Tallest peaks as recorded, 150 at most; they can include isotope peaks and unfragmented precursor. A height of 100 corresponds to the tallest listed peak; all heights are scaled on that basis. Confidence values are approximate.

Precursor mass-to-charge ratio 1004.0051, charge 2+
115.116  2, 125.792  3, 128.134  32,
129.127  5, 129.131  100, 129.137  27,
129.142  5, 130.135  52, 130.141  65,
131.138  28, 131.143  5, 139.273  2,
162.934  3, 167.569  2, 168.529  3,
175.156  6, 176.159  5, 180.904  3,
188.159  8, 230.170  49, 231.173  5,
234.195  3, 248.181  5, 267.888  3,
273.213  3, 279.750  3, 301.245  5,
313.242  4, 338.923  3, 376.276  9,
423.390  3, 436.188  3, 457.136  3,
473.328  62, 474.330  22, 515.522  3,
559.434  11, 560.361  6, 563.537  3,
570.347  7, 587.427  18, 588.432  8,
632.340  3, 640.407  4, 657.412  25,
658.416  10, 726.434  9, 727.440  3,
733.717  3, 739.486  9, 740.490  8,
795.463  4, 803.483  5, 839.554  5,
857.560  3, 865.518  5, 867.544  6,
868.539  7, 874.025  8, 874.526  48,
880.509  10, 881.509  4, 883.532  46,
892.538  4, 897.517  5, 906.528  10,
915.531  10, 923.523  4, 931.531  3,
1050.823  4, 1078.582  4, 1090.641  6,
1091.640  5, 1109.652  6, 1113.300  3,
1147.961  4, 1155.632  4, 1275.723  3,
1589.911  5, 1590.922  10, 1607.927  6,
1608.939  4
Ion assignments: 376.276 -> y_1; 473.328 -> y_2; 560.361 -> y_3; 657.412 -> y_4; 587.427 -> b_1; 726.434 -> y_5-H3PO4; 880.509 -> y_7-H3PO4; 803.483 -> b_3-H3PO4; 559.434 -> a_1; 230.170 -> intact tag; 128.134 -> tag reporter; 129.127 -> tag reporter; 129.131 -> tag reporter; 129.137 -> tag reporter; 129.142 -> tag reporter; 130.135 -> tag reporter; 130.141 -> tag reporter; 131.138 -> tag reporter; 131.143 -> tag reporter; 231.173 -> intact tag 13C; 474.330 -> y_2 13C; 588.432 -> b_1 13C; 658.416 -> y_4 13C; 727.440 -> y_5-H3PO4 13C; 881.509 -> y_7-H3PO4 13C
Candidate sequences:
#1 (tmt)-K(tmt)M(ox)S(ph)QPGS(ph)PSPK(tmt) [very strong]
Mods: a TMT 6/10/11-plex tag on the N-terminus, a TMT 6/10/11-plex tag on K1, oxidation on M2, phosphorylation on S3, phosphorylation on S7 and a TMT 6/10/11-plex tag on K11; Precursor mass error: +1.9 ppm; Cleavages seen: 5 of 10; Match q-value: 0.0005; Neutral mass: 2005.996 Da; Order taken from the database: M2-S7

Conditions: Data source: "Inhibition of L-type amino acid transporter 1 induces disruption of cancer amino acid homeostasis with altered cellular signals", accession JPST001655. The sample was prepared from Homo sapiens. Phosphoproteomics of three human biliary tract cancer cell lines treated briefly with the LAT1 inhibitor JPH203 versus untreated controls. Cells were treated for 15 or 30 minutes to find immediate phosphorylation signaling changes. Conditions of this sample: material: biliary tract cancer cells; strain: KKU-213; time: 30 min; extract: Fe(III)-IMAC phosphopeptide enrichment. The enzyme used for digestion was trypsin. Spectra were acquired on Q Exactive.